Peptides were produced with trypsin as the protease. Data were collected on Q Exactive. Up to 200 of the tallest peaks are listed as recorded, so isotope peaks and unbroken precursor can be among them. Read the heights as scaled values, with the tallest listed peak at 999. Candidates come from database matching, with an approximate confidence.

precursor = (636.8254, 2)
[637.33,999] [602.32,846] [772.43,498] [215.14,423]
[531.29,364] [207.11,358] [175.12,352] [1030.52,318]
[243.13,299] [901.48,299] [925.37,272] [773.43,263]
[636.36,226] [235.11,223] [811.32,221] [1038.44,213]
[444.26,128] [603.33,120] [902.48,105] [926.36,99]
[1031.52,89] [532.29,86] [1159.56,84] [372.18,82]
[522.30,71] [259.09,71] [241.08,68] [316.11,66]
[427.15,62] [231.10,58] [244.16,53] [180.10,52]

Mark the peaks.
- 175.12: y_1
- 444.26: y_4
- 531.29: y_5
- 602.32: y_6
- 772.43: y_8
- 901.48: y_9
- 1030.52: y_10
- 1159.56: y_11
- 243.13: b_2
- 372.18: b_3
- 215.14: a_2
- 231.10: int(EE-28)
- 241.08: int(EE-18)
- 259.09: int(EE)
- 316.11: int(EEG)
- 532.29: y_5 iso1
- 603.33: y_6 iso1
- 773.43: y_8 iso1
- 902.48: y_9 iso1
- 1031.52: y_10 iso1

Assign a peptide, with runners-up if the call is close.
LEEEGIASPTAR
Confidence: 0.99

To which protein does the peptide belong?
UDP-N-acetylenolpyruvoylglucosamine reductase (murB, Q9HZM7), residues 203 to 214.

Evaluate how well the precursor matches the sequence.
The error is +0.4 ppm, given a calculated m/z of 636.8251.

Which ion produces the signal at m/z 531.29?
Peak at m/z 531.29, assigned y_5: the last 5 residues (SPTAR), charge 1+.

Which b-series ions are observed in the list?
b2 and b3.